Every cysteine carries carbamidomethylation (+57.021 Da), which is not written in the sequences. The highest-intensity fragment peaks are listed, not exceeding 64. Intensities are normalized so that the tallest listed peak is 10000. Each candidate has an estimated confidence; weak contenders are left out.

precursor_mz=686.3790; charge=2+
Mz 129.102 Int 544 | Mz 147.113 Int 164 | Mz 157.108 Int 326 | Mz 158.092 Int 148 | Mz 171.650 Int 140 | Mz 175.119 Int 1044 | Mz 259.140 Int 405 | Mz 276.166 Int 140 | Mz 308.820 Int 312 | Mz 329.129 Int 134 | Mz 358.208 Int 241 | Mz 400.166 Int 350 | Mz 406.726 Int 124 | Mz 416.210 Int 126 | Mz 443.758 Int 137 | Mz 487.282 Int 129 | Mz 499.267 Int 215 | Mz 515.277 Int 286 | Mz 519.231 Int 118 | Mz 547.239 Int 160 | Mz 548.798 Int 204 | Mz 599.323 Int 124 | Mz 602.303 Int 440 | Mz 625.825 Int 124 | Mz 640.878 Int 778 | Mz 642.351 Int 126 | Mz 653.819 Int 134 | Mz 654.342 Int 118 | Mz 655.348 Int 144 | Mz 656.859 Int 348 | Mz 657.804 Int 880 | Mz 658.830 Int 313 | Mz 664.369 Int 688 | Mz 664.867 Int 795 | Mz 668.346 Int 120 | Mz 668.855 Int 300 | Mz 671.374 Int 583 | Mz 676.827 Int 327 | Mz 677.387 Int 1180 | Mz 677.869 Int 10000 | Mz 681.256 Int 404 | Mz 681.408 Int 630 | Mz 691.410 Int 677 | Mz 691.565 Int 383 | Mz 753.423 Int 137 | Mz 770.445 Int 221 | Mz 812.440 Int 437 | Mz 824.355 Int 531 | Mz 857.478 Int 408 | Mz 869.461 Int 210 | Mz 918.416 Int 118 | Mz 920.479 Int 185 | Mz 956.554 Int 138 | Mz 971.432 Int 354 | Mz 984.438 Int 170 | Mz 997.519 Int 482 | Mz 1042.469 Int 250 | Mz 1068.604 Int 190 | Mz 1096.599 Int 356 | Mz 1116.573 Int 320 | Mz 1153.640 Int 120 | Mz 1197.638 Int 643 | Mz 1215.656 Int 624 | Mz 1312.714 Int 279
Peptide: RVCVSPLGQVTR [0.99]
PTMs: only the fixed ones; Molecular formula: C57H102N20O17S; Theoretical neutral mass: 1370.7453 Da; Intensity explained: 61%; Cleavages seen: 10 of 11; Precursor neutral mass: 1370.743 Da; Residues the ladder does not order: P6-L7
Fragment matches:
mz,ion
175.119,y1
276.166,y2
770.445,y7
857.478,y8
956.554,y9
1116.573,y10
1215.656,y11
416.210,b3
515.277,b4
602.303,b5
812.440,b7
406.726,b7^2
869.461,b8
997.519,b9
499.267,b9^2
1096.599,b10
548.798,b10^2
1197.638,b11
599.323,b11^2
157.108,y1-H2O
158.092,y1-NH3
259.140,y2-NH3
358.208,y3-NH3
753.423,y7-NH3
487.282,a4
677.387,precursor-H2O^2
677.869,precursor-NH3^2

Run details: Recorded for this sample: run type: standard. Fragmentation | HCD. Sample: chemically synthesised peptides.